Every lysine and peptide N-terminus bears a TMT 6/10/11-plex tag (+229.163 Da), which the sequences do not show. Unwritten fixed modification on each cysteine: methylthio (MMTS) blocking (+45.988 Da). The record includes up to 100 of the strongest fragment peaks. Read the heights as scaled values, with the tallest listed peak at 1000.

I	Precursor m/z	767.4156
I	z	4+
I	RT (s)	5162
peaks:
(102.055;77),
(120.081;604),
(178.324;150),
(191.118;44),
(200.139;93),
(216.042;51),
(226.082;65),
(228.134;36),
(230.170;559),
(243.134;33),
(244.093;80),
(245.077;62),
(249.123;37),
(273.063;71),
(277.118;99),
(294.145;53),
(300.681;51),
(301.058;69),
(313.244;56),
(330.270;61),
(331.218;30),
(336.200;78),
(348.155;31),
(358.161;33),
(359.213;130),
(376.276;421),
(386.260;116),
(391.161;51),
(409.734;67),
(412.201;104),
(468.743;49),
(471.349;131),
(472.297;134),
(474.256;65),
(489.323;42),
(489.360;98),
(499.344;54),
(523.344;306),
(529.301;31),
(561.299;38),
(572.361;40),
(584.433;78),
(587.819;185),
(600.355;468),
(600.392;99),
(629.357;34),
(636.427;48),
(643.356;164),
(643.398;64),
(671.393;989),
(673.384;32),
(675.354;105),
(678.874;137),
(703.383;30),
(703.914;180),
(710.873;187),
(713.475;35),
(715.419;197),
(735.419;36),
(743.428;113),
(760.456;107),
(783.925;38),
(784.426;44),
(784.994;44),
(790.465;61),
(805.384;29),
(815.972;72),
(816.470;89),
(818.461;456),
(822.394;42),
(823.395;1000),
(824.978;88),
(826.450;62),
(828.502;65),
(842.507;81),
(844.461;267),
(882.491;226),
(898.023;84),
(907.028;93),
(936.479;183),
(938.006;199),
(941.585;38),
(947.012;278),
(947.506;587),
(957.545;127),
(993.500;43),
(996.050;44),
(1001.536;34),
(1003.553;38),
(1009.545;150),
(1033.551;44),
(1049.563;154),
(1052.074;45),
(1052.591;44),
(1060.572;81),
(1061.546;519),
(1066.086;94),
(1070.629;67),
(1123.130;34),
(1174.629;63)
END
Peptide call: ELQAFENIEDEIKLIGY(ph)FK
Confidence in the match: confident
Elemental formula: C131[13C]12H224N26[15N]3O42P | Share of listed intensity explained: 75% | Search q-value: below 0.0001 | Residues whose order the peaks leave open: G16-Y17
Fragment assignments:
376.276	y1
523.344	y2
823.395	y4
412.201	y4(2+)
936.479	y5
468.743	y5(2+)
1049.563	y6
703.914	y7(2+)
760.456	y8(2+)
824.978	y9(2+)
882.491	y10(2+)
947.012	y11(2+)
1003.553	y12(2+)
1060.572	y13(2+)
359.213	b1
472.297	b2
600.355	b3
671.393	b4
818.461	b5
947.506	b6
1061.546	b7
1174.629	b8
1009.545	b13(2+)
1066.086	b14(2+)
805.384	y4-18
815.972	y9-18(2+)
816.470	y9-17(2+)
938.006	y11-18(2+)
331.218	a1
572.361	a3
643.398	a4
790.465	a5
1033.551	a7
200.139	internal NI-28
226.082	internal EN-18
228.134	internal NI
243.134	internal IE
244.093	internal EN
245.077	internal ED
249.123	internal FE-28
273.063	internal GY(ph)-28
277.118	internal FE
301.058	internal GY(ph)
348.155	internal AFE
358.161	internal IED
391.161	internal FEN
471.349	internal IK
584.433	internal IKL
600.392	internal EIK
713.475	internal EIKL
715.419	internal DEIK
102.055	Imm-E
120.081	Imm-F
216.042	Imm-Y(ph)
230.170	cleaved tag

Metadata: Material from Mus musculus was analysed. Sample details: strain: C57BL/6J; material: quadriceps muscle; extract: TiO2 phosphopeptide enrichment (acetyl-lysine flow-through); sex: female; mixed groups: young, aged, aged + Corylin, pooled reference. Proteins were proteolysed with trypsin. The instrument was Orbitrap Fusion Lumos.